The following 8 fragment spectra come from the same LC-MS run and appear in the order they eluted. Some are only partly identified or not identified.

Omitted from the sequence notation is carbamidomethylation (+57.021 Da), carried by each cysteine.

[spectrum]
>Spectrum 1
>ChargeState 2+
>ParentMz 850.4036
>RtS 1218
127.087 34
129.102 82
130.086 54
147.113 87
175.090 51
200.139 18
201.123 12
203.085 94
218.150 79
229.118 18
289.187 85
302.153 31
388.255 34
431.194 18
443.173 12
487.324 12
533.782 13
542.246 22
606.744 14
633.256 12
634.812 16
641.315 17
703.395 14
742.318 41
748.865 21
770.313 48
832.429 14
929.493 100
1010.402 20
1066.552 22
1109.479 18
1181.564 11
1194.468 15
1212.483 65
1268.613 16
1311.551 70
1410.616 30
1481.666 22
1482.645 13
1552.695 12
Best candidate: AMVESDHPESEVVAAK selected as M+1
Assignment confidence: 99%
Peak labels: y1-H2O (129.10), y1-NH3 (130.09), y1 (147.11), a2 (175.09), y2-H2O (200.14), y2-NH3 (201.12), b2 (203.09), y2 (218.15), internal VE (229.12), y3 (289.19), b3 (302.15), y4 (388.26), b4 (431.19), y5 (487.32), y10²⁺ (533.78), internal PESEV (542.25), b11²⁺ (606.74), b6 (633.26), y12²⁺ (634.81), internal PESEVV (641.32), y7 (703.40), a7 (742.32), y14²⁺ (748.87), b7 (770.31), y9 (929.49), y10 (1066.55), b11-H2O (1194.47), b11 (1212.48), y12 (1268.61), b12 (1311.55), b13 (1410.62), b14 (1481.67), b15 (1552.70)

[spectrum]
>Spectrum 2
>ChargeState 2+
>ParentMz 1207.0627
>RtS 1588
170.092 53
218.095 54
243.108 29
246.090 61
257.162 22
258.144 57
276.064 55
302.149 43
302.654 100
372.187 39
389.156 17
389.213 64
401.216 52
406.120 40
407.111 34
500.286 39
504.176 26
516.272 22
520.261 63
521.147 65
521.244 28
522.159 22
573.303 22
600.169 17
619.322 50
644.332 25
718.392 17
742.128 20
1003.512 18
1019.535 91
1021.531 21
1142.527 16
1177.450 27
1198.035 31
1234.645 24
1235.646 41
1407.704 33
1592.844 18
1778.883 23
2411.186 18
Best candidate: NMCDIDAGKGDSKPGFVVMNQK selected as M+2
Assignment confidence: 90%
Peak labels: a2 (218.10), internal NQ (243.11), b2 (246.09), y2-H2O (257.16), y2-NH3 (258.14), internal CD (276.06), internal PGF (302.15), y3-NH3 (372.19), y3 (389.21), internal PGFV (401.22), b3 (406.12), internal PGFVV (500.29), internal CDID (504.18), y4 (520.26), b4 (521.15), y5 (619.32), y6 (718.39), y19²⁺ (1003.51), y9 (1019.54), b11 (1177.45), y11 (1234.65), y11+i (1235.65)

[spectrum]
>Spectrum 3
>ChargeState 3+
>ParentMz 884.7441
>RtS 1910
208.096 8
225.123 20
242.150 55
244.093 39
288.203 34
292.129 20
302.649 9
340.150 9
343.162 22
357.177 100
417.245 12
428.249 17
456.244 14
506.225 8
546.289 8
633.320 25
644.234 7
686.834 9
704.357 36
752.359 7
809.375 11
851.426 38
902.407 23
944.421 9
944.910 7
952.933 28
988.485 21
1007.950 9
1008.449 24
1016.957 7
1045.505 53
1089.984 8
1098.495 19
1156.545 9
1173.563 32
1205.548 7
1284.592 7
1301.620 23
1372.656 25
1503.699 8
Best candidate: IQDVYQTGENMAQQGHFASEEIR selected as M+1
Assignment confidence: 99%
Peak labels: b2-NH3 (225.12), b2 (242.15), internal QD (244.09), y2 (288.20), internal YQ (292.13), b3-NH3 (340.15), internal QDV (343.16), b3 (357.18), y3 (417.25), a4 (428.25), b4 (456.24), internal QDVY (506.23), y4 (546.29), y5 (633.32), y12²⁺ (686.83), y6 (704.36), y13²⁺ (752.36), y14²⁺ (809.38), y7 (851.43), y16²⁺ (902.41), y17-NH3²⁺ (944.42), y17²⁺ (952.93), y8 (988.49), y18-H2O²⁺ (1007.95), y18-NH3²⁺ (1008.45), y18²⁺ (1016.96), y9 (1045.51), y19-NH3²⁺ (1089.98), y19²⁺ (1098.50), y10-NH3 (1156.55), y10 (1173.56), y21²⁺ (1205.55), y11-NH3 (1284.59), y11 (1301.62), y12 (1372.66), y13 (1503.70)

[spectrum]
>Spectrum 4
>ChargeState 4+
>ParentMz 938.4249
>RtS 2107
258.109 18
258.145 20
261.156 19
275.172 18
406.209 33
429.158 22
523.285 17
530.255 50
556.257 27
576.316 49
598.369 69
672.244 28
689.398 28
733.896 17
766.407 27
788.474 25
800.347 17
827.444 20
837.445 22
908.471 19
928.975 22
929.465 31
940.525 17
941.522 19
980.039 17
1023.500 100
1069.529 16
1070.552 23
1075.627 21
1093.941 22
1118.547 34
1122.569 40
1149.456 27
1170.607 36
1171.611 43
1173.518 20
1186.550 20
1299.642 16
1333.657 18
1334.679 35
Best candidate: LPSEEPIAADVVN[Deamidated]VQTDENEFTEENSHSHPGDNK selected as M+1
Assignment confidence: 35%
Close rivals: LPSEEPIAADVVNVQTDENEFTEENSHSHPGDNK selected as M+2 30%; LPSEEPIAADVVNVQTDENEFTEEN[Deamidated]SHSHPGDNK selected as M+1 10%; LPSEEPIAADVVNVQ[Deamidated]TDENEFTEENSHSHPGDNK selected as M+1 10%
Either deamidation, or the instrument picked a heavier isotope.
Peak labels for the leading candidate: internal AAD (258.11), y2 (261.16), y5 (530.26), b5 (556.26), b7 (766.41), b8 (837.45), b9 (908.47), b10 (1023.50), y19²⁺ (1093.94), b11 (1122.57), y20-NH3²⁺ (1149.46)

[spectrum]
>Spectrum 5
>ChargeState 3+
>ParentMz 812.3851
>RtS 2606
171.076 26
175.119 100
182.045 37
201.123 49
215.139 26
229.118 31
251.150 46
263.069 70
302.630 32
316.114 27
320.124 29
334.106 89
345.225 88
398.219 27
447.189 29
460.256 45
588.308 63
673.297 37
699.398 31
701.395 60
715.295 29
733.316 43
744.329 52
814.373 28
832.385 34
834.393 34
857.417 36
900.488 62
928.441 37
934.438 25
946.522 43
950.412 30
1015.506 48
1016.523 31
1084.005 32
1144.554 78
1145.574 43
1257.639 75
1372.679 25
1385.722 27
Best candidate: QDILHPCDIAEDVAIAYGYDR selected as M+1
Assignment confidence: 90%
Peak labels: y1 (175.12), y5 (673.30), y6 (744.33), y7 (857.42), y8 (928.44), y20-H2O²⁺ (1144.55)

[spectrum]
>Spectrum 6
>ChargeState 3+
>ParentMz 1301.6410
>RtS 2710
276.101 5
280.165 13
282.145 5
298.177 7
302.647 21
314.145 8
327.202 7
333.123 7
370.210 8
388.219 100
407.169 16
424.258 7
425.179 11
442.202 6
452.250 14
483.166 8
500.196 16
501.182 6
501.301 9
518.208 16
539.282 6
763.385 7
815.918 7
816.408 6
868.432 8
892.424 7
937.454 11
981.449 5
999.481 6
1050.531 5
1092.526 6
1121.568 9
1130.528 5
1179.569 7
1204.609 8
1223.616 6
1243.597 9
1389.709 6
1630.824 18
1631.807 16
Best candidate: SGMGGQPSPLNYQHIATPTVYAPSGPISTVEMMIPGSK selected as M+2
Assignment confidence: 85%
Peak labels: b3 (276.10), internal SPL-H2O (280.17), internal PSP (282.15), internal SPL (298.18), b4 (333.12), y4-H2O (370.21), y4 (388.22), internal PSGPI (452.25), b6-H2O (500.20), b6-NH3 (501.18), y5 (501.30), b6 (518.21), internal PSGPIS (539.28), y7 (763.39), y16²⁺ (815.92), y8 (892.42), y10 (1092.53), y11 (1179.57), y13 (1389.71), y16 (1630.82)

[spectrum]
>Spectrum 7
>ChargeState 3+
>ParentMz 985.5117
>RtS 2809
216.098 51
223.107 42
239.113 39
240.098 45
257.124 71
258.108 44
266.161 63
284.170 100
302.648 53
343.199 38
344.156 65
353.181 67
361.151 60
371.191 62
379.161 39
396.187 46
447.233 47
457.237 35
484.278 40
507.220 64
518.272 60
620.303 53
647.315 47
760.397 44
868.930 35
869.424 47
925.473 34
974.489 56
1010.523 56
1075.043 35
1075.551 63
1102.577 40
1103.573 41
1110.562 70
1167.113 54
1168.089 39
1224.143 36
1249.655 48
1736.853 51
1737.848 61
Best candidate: YSQQLLAEGIITEQEFKDVIEAYHK selected as M+2
Assignment confidence: 99%
Peak labels: internal SQ (216.10), a2 (223.11), internal EQ-H2O (240.10), internal QQ (257.12), internal EQ (258.11), y2-H2O (266.16), y2 (284.17), internal KDV (343.20), internal SQQ (344.16), b3-H2O (361.15), internal LAEG (371.19), b3 (379.16), y3 (447.23), b4 (507.22), y4 (518.27), b5 (620.30), y5 (647.32), y6 (760.40), y14²⁺ (868.93), y14²⁺+i (869.42), y15²⁺ (925.47), y8 (974.49), y17²⁺ (1010.52), y18²⁺ (1075.04), y18²⁺+i (1075.55), y9 (1102.58), b10 (1103.57), y19²⁺ (1110.56), y20²⁺ (1167.11), y10 (1249.66), y14 (1736.85), y14+i (1737.85)

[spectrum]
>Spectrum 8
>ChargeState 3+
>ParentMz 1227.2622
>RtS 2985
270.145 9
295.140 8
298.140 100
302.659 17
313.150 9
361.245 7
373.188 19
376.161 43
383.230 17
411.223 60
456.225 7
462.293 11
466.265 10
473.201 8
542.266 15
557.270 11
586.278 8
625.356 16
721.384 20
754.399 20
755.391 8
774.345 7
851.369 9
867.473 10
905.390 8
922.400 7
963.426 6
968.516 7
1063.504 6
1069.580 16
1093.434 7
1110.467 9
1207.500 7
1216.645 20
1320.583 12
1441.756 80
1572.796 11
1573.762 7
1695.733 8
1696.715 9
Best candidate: NNFPSQYAGMTEQNLPAELMPQFTTIEYTITK selected as M+2
Assignment confidence: 85%
Peak labels: internal PSQ-H2O (295.14), internal PAE (298.14), internal PSQ (313.15), y3 (361.25), internal PQF (373.19), b3 (376.16), internal LPAE (411.22), y4 (462.29), internal TEQN (473.20), internal PAELM (542.27), y5 (625.36), y12²⁺ (721.38), y6 (754.40), b7 (851.37), y7 (867.47), b8 (922.40), y9 (1069.58), b10-NH3 (1093.43), b10 (1110.47), y10 (1216.65), y12 (1441.76), y13 (1572.80), b15 (1695.73)

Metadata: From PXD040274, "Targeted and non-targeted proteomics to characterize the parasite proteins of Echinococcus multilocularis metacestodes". Biological source: Echinococcus multilocularis. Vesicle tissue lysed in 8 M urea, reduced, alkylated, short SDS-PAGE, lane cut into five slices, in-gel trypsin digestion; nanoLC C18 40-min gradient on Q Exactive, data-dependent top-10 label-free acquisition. Peptides were generated by digestion with trypsin. The technique used to fragment the peptides was HCD.